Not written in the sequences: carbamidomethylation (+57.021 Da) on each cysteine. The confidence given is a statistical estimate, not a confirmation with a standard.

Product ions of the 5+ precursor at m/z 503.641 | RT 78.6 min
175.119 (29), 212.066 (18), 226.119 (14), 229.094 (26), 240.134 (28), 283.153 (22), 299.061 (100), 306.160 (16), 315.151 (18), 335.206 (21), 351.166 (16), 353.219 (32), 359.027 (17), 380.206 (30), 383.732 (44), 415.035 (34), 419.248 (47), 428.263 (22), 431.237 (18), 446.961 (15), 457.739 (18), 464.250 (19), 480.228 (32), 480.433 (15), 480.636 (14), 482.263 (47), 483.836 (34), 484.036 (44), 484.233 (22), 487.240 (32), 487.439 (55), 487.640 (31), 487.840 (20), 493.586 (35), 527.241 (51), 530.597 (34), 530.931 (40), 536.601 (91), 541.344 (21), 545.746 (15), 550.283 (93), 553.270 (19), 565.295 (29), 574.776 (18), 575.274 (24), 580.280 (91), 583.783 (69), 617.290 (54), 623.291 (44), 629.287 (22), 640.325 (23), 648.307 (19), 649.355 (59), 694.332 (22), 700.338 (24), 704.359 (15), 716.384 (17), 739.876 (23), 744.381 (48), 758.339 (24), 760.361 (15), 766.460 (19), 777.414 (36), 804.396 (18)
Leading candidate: EKLEM[Oxidation]EMEAARHEHQVMLMR
Confidence: about even, 55%
Next best: EKLEMEM[Oxidation]EAARHEHQVMLMR, about even, 40%
Organism: Homo sapiens
Precursor neutral mass: 2513.169 Da
Peak assignments for the leading candidate: 175.119 [y1] | 240.134 [b2-H2O] | 306.160 [y2] | 315.151 [b5-H2O(2+)] | 353.219 [b3-H2O] | 419.248 [y3] | 457.739 [y7(2+)] | 482.263 [b4-H2O] | 493.586 [y12(3+)] | 536.601 [y13(3+)] | 550.283 [y4] | 580.280 [y14(3+)] | 623.291 [y15(3+)] | 649.355 [y5] | 704.359 [y11(2+)] | 739.876 [y12(2+)] | 758.339 [b6-H2O] | 777.414 [y6] | 804.396 [y13(2+)]

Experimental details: The sample was sourced from Homo sapiens. The sample: strain: HEK293T; material: cells. Protease used: trypsin. Which fragmentation method? HCD.